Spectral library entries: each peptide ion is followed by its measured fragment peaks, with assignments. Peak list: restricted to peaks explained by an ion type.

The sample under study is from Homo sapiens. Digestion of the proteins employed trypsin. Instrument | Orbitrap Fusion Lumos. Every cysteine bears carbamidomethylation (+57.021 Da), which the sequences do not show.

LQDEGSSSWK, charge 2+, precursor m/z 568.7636
[129.102,19] [y1-H2O] [130.086,9] [y1-NH3] [147.112,17] [y1] [225.124,13] [b2-NH3] [242.150,23] [b2] [357.177,12] [b3] [503.216,12] [y9-H2O^2+] [507.262,9] [y4]
[560.260,14] [parent-NH3^2+] [651.311,21] [y6] [762.348,12] [y7-H2O] [780.344,21] [y7] [895.379,100] [y8] [1006.410,19] [y9-NH3] [1023.449,14] [y9]
Conf.: 0.99

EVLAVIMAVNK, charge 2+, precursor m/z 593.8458
[129.102,17] [y1-H2O] [147.112,22] [y1] [185.129,14] [internal-LA] [201.123,100] [a2] [229.118,36] [b2] [261.155,32] [y2] [284.198,12] [internal-VLA] [316.166,10] [internal-IMA]
[324.192,44] [b3-H2O] [342.203,17] [b3] [360.222,9] [y3] [395.230,37] [b4-H2O] [413.239,12] [b4] [415.239,12] [internal-AVIM] [431.262,26] [y4] [562.303,27] [y5]
[675.385,71] [y6] [757.419,23] [y7-NH3] [774.454,45] [y7] [845.488,59] [y8] [958.572,49] [y9]
Conf.: 0.99